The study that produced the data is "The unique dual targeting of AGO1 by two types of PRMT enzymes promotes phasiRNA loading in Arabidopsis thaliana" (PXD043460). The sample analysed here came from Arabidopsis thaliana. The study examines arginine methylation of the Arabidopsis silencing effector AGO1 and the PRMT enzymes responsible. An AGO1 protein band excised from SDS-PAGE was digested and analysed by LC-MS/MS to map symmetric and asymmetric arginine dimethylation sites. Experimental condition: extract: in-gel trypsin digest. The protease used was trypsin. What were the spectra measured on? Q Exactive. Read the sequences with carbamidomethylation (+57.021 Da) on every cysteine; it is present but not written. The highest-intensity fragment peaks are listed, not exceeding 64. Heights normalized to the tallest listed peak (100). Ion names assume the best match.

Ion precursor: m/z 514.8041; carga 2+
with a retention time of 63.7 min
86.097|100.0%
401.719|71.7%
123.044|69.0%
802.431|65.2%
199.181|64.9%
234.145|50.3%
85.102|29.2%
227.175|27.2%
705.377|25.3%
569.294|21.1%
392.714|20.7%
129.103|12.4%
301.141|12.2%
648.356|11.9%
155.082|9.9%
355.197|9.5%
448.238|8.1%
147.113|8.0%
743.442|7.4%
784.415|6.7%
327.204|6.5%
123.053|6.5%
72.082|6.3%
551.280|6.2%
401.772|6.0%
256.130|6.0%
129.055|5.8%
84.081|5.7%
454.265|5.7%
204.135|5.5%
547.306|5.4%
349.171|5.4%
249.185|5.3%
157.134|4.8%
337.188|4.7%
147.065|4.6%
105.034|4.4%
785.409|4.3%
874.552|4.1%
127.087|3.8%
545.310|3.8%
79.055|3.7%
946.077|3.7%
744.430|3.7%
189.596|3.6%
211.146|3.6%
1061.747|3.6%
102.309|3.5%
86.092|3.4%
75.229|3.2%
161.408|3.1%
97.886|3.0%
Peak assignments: {"y1": 147.11, "y2": 234.15, "y3": 349.17, "y4": 448.24, "y5": 547.31, "y6": 648.36, "y7": 705.38, "y8": 802.43, "y8²⁺": 401.72, "b2": 227.18, "y1-H2O": 129.10, "y8-H2O": 784.42, "y8-NH3": 785.41, "y8-H2O²⁺": 392.71, "a2": 199.18, "internal-PG-CO": 127.09, "internal-PG": 155.08, "internal-LP": 211.15, "internal-PGT": 256.13, "internal-PGTV": 355.20, "internal-PGTVV": 454.27, "internal-PGTVVD": 569.29, "imm V": 72.08, "imm K-NH3": 84.08, "imm L/I": 86.10}
Candidate: ILPGTVVDSK - 99%
Mods: none; Calculated mass: 1027.5914 Da; Intensity explained: 72%; Cleavages seen: 8 of 9; Neutral mass: 1027.594 Da; Order taken from the database: none